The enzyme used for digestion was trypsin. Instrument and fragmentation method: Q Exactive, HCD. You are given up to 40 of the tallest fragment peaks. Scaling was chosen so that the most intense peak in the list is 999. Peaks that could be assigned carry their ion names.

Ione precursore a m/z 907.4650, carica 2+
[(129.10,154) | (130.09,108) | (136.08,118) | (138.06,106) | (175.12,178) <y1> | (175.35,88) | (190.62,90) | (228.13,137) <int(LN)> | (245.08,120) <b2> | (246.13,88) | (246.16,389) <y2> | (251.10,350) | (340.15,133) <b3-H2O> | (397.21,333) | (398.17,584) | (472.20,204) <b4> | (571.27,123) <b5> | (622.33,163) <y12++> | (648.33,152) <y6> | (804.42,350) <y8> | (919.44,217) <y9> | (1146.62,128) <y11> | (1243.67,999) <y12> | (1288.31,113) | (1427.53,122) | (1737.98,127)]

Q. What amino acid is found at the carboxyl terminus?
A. Arginine (R)

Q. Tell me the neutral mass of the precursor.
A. M = (m/z − 1.00728) × 2 = 1812.915 Da.

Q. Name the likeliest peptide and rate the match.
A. EDLNVPVKDGVVTSDAR
Probability correct: 99%
Alternatives: nothing close

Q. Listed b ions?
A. b2, b4 and b5.

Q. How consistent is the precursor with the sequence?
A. -3.5 ppm, based on a calculated m/z of 907.4682.